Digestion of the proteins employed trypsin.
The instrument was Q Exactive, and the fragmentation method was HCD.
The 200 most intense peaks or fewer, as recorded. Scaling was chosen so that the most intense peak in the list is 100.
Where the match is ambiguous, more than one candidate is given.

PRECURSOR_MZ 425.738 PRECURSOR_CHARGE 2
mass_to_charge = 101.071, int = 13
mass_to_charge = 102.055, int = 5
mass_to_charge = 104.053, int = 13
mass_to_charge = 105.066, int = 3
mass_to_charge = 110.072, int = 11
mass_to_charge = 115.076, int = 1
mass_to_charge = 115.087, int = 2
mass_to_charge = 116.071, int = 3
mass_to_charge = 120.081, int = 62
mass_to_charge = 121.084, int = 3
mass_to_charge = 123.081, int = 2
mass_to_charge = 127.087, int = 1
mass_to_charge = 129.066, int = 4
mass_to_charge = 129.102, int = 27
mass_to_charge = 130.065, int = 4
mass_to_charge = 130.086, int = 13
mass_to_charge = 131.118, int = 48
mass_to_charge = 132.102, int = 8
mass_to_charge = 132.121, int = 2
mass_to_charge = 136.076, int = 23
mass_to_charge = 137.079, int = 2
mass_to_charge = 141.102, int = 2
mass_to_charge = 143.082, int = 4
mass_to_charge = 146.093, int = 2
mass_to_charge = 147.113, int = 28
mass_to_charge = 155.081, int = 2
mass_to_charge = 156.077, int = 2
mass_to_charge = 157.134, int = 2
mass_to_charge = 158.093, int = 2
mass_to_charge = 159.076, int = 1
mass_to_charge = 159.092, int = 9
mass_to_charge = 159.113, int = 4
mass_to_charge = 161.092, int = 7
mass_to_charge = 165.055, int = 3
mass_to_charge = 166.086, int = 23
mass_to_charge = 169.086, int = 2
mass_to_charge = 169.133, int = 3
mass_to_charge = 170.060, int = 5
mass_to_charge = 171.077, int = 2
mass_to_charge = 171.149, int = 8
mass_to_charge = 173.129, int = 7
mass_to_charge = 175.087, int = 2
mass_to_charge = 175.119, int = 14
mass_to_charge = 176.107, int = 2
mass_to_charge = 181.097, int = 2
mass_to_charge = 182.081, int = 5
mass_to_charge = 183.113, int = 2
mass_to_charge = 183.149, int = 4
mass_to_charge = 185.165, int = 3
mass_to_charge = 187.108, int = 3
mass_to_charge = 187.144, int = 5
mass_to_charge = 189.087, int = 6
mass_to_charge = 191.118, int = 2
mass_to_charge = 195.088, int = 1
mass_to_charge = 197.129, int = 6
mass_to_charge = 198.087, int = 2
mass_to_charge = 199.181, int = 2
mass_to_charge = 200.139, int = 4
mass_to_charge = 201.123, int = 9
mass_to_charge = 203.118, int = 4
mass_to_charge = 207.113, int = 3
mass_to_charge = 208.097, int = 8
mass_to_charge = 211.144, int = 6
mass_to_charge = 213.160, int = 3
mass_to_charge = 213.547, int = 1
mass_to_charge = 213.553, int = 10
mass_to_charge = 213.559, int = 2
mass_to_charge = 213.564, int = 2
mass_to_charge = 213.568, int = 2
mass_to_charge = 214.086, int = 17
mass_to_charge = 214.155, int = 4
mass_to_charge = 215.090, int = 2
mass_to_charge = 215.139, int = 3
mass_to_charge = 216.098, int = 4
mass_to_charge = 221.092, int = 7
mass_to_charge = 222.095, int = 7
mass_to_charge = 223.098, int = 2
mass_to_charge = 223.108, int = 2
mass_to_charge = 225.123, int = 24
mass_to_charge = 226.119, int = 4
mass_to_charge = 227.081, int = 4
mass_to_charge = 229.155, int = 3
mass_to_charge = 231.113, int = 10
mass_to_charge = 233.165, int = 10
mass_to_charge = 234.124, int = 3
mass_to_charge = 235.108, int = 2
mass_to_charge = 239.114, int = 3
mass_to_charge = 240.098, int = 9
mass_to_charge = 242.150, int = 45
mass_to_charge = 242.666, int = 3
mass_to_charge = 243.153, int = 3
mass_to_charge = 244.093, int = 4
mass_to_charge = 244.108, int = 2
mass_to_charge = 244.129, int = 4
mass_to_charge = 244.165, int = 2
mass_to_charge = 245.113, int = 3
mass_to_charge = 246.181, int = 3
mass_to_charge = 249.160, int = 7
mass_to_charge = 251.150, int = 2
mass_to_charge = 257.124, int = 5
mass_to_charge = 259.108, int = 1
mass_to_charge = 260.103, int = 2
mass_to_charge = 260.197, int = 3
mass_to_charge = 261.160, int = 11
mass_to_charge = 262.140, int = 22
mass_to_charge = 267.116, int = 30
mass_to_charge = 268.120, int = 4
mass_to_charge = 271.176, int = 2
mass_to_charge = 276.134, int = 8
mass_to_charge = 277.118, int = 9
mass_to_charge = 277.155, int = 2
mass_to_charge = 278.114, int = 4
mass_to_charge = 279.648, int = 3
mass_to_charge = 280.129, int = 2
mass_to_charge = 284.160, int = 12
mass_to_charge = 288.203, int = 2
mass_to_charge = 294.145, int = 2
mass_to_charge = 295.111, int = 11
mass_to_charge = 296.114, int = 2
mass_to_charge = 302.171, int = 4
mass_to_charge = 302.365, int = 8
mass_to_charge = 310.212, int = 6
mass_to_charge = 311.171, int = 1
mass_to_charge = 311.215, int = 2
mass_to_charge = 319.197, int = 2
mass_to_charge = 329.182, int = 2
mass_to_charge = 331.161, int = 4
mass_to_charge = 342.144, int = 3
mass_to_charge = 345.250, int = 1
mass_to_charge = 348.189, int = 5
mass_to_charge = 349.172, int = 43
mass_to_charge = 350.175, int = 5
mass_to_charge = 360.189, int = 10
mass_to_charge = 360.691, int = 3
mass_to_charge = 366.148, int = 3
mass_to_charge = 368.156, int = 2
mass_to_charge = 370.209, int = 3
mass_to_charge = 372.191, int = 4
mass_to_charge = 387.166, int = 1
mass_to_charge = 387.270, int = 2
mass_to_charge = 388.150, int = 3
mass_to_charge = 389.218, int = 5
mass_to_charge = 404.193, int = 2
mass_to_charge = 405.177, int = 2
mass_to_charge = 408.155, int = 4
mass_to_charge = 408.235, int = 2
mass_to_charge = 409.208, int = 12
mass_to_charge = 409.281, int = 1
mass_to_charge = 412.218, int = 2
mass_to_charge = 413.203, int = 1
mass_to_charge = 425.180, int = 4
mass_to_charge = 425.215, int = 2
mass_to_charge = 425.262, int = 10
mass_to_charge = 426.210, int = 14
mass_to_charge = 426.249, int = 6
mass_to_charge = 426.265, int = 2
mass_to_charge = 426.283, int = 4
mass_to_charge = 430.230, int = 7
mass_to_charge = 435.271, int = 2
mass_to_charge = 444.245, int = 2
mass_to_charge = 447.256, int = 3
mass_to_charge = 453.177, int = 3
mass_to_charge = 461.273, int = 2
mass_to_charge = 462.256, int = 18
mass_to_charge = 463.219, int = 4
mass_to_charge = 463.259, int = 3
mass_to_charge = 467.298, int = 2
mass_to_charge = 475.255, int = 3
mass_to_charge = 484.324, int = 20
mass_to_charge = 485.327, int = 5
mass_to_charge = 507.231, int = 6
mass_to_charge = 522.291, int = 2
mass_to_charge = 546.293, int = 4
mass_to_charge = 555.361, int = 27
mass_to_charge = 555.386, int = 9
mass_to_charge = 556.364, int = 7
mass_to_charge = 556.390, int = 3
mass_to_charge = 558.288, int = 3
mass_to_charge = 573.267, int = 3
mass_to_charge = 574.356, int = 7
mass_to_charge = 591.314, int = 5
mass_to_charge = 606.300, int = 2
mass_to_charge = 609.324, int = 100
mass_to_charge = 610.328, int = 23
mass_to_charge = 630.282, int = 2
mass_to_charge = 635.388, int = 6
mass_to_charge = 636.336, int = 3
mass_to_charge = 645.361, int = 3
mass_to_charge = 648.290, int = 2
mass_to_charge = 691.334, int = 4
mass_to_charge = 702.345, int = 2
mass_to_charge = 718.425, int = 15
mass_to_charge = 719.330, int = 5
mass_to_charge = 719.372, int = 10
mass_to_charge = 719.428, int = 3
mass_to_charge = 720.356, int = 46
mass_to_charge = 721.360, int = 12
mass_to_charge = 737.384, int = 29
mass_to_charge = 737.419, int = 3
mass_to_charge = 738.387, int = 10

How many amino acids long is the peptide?
Its length is 7 residues.

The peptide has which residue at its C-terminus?
Lysine, symbol K.

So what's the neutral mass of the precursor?
In daltons, 849.461, from (m/z − 1.00728) × 2.

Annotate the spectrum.
147.113  y1 +K
262.140  y2 +D
349.172  y3 +S
462.256  y4 +L
609.324  y5 +F
737.384  y6 +Q
242.150  b2 +IQ
389.218  b3 +F
129.102  y1-H2O
130.086  y1-NH3
244.129  y2-H2O
245.113  y2-NH3
331.161  y3-H2O
444.245  y4-H2O
591.314  y5-H2O
719.372  y6-H2O
720.356  y6-NH3
360.189  y6-H2O(2+)
225.123  b2-NH3
372.191  b3-NH3
214.155  a2
173.129  int. LS-CO
183.113  int. LS-H2O
201.123  int. LS
233.165  int. FL-CO
261.160  int. FL
276.134  int. QF
348.189  int. FLS
463.219  int. FLSD
101.071  imm. Q
120.081  imm. F
121.084  imm. F iso1
243.153  b2 iso1
350.175  y3 iso1
360.691  y6-H2O(2+) iso1
463.259  y4 iso1
610.328  y5 iso1
721.360  y6-NH3 iso1
738.387  y6 iso1

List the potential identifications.
1) IQFLSDK, probability 99%